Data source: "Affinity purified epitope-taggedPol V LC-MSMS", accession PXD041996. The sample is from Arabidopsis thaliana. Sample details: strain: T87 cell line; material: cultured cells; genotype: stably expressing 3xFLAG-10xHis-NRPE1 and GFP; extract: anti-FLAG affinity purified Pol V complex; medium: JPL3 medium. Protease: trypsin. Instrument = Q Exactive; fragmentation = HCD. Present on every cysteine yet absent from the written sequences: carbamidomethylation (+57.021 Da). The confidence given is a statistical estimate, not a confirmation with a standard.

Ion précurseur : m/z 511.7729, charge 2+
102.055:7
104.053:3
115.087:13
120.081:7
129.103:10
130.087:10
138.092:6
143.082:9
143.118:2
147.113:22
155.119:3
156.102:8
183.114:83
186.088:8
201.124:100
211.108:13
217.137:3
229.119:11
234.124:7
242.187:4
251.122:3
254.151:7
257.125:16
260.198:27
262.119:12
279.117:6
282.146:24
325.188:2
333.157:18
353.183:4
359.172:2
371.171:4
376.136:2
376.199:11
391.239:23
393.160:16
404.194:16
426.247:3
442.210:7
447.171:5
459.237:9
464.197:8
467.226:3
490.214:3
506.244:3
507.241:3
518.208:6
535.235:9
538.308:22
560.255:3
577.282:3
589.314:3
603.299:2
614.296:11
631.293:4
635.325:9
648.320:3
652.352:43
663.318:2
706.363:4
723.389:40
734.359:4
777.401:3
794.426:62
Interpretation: EVAANFMLK
Reliability: 0.99
PTMs: none; Calculated monoisotopic mass: 1021.5267 Da; Error: +4.5 ppm; Explained intensity: 75%; Observed mass: 1021.531 Da; Order not fixed by the main ion series: E1-V2
Annotated peaks:
147.113 y_1
260.198 y_2
391.239 y_3
538.308 y_4
652.352 y_5
723.389 y_6
794.426 y_7
229.119 b_2
129.103 y_1-H2O
130.087 y_1-NH3
242.187 y_2-H2O
635.325 y_5-NH3
706.363 y_6-NH3
777.401 y_7-NH3
211.108 b_2-H2O
282.146 b_3-H2O
353.183 b_4-H2O
467.226 b_5-H2O
614.296 b_6-H2O
102.055 a_1
201.124 a_2
115.087 int AA-CO
143.082 int AA
186.088 int AN
234.124 int NF-CO
251.122 int FM-CO
257.125 int AAN
262.119 int NF
279.117 int FM
333.157 int ANF
393.160 int NFM
404.194 int AANF
464.197 int ANFM
506.244 int NFML
104.053 imm M
120.081 imm F